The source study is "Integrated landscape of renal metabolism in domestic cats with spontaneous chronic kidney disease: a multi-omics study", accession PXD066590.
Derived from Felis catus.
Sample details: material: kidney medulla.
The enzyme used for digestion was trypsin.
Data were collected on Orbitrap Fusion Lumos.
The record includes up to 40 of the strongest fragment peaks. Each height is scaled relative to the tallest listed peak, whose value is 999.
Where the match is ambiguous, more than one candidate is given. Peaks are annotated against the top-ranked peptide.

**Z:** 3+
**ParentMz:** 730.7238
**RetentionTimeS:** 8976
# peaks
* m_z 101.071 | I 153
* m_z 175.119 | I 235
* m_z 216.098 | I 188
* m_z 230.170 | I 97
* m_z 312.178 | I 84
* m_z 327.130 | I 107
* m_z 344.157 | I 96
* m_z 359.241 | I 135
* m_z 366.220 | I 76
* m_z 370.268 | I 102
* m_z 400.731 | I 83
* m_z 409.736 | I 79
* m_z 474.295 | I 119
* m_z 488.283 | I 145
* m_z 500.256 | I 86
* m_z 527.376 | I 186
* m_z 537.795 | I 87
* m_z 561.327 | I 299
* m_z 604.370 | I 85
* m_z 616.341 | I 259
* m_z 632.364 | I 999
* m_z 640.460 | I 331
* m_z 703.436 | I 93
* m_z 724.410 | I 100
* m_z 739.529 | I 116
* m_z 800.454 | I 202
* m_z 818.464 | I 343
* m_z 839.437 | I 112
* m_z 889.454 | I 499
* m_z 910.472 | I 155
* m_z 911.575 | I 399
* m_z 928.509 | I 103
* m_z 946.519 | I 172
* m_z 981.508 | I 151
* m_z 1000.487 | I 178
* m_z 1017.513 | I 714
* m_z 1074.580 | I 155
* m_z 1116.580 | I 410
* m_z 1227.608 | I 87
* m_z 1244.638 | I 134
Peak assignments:
y1 +R	175.119
y3 +AL	359.241
y4 +E	488.283
y5 +Q	616.341
y7 +C[+57.0215]I	889.454
y8 +Q	1017.513
y9 +V	1116.580
y10 +Q	1244.638
b2 +[+229.1629]-ML	474.295
b3 +S	561.327
b4 +A	632.364
b6 +VS	818.464
b7 +Q	946.519
b8 +Q	1074.580
y8-NH3	1000.487
y8-H2O^2	500.256
y10-NH3	1227.608
b6-H2O	800.454
b7-H2O	928.509
a4	604.370
internal SQ	216.098
internal SQQ	344.157
Q immonium	101.071
intact tag	230.170
Best hit: [+229.1629]-MLSAVSQQVQC[+57.0215]IQEALR
Probability: 0.99
Molecular formula: C89[13C]4H161N26[15N]O29S2 | Calculated monoisotopic mass: 2189.1499 Da | Error: -0.2 ppm | Cleavages seen: 12 of 16 | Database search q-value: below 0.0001 | Protein match: AAA+ ATPase domain-containing protein (DYNC1H1, A0ABI7XU61) | Location: 1967-1983 | Protein's organism: Felis catus | Neutral mass: 2189.150 Da | Stretches of unproven order: M1-L2, V5-S6, C11-I12, A15-L16